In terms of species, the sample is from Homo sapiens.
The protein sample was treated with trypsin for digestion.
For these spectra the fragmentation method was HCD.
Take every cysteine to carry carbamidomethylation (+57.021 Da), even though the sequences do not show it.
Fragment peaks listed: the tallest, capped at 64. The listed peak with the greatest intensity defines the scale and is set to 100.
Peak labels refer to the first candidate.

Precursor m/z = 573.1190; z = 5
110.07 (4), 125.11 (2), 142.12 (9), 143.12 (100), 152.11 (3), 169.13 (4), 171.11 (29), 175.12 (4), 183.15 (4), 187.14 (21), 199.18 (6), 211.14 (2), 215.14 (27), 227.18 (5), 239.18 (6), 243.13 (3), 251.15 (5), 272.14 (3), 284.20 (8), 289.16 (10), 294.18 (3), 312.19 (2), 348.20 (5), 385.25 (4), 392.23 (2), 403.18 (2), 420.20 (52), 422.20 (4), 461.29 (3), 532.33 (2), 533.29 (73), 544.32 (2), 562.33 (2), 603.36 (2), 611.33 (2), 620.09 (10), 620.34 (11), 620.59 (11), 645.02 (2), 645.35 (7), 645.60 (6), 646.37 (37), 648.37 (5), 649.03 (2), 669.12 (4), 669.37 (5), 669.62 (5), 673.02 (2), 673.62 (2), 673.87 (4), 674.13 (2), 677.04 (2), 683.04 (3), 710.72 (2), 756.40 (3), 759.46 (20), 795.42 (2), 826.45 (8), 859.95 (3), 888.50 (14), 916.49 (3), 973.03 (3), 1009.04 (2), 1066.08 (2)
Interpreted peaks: 175.12 y1 +R, 289.16 y2 +N, 420.20 y3 +M, 533.29 y4 +L, 646.37 y5 +L, 759.46 y6 +L, 888.50 y7 +E, 1009.04 y18++, 673.02 y18+++, 710.72 y19+++ +L, 756.40 y20+++ +H, 826.45 y22+++ +PL, 171.11 b2 +GL, 284.20 b3 +L, 385.25 b4 +T, 272.14 y2-NH3, 403.18 y3-NH3, 143.12 a2, 183.15 internal PL-CO, 187.14 internal LT-CO, 199.18 internal LL-CO, 211.14 internal PL, 215.14 internal LT, 227.18 internal LL, 243.13 internal LE, 251.15 internal LH, 294.18 internal LTP-H2O, 312.19 internal LTP, 348.20 internal PLH, 461.29 internal PLHL, 532.33 internal PLHLA, 603.36 internal PLHLAA, 110.07 H immonium
Top hit: GLLTPLHLAAGNRDSKDTLELLLMNR, near certain, 99%
Mods: none; Chemical formula: C124H213N37O38S; Share of listed intensity explained: 78%; Bond coverage: 13 of 25; From protein: Ankyrin repeat domain-containing protein 49 (ANKRD49, Q8WVL7); Species: Homo sapiens